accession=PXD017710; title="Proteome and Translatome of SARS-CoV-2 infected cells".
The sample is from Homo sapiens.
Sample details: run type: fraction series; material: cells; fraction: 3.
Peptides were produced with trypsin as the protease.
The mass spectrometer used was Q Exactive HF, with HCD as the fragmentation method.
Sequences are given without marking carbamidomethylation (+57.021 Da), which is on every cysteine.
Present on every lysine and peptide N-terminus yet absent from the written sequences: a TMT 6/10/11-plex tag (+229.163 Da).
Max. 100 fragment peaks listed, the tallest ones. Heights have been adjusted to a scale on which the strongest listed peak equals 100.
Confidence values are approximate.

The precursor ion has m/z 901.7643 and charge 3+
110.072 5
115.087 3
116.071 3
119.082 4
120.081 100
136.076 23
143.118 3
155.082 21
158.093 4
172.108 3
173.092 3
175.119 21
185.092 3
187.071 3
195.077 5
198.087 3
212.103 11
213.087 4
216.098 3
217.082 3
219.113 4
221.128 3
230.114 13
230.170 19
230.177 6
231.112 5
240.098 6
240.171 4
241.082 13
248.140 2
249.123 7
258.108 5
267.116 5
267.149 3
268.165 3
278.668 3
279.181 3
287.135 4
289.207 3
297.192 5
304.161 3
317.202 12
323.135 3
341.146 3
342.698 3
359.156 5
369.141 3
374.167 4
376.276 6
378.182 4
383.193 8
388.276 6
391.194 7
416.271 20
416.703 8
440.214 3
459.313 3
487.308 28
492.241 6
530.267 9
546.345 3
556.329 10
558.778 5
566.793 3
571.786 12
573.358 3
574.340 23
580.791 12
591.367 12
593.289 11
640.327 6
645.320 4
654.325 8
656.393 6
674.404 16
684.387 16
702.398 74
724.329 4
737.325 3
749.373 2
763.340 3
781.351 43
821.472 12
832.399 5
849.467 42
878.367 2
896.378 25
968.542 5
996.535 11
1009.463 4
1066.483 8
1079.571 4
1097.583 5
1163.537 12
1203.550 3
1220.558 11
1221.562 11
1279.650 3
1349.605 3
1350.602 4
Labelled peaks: 175.119: y1 | 304.161: y2 | 391.194: y3 | 492.241: y4 | 593.289: y5 | 724.329: y6 | 781.351: y7 | 896.378: y8 | 1009.463: y9 | 1066.483: y10 | 1163.537: y11 | 1220.558: y12 | 1349.605: y13 | 317.202: b1 | 416.271: b2 | 487.308: b3 | 574.340: b4 | 702.398: b5 | 849.467: b6 | 996.535: b7 | 1097.583: b8 | 158.093: y1-NH3 | 287.135: y2-NH3 | 374.167: y3-NH3 | 763.340: y7-H2O | 878.367: y8-H2O | 556.329: b4-H2O | 684.387: b5-H2O | 1079.571: b8-H2O | 289.207: a1 | 388.276: a2 | 459.313: a3 | 546.345: a4 | 674.404: a5 | 821.472: a6 | 968.542: a7 | 155.082: internal-GP | 187.071: internal-EG | 198.087: internal-SQ-H2O | 212.103: internal-GPG | 216.098: internal-SQ | 217.082: internal-SE | 221.128: internal-FT-CO | 230.114: internal-TQ | 231.112: internal-FT-H2O | 240.098: internal-QE-H2O | 249.123: internal-FT | 258.108: internal-QE | 268.165: internal-PGI | 341.146: internal-EGPG | 359.156: internal-TQE | 383.193: internal-PGID | 440.214: internal-PGIDG | 120.081: immonium F | 230.170: intact tag | 1221.562: y12 M+1 | 1350.602: y13 M+1
Ranking: {"SVASQFFTQEEGPGIDGMTTSER": "99%"}
Mods: only the fixed ones
Calculated mass: 2702.2697 Da
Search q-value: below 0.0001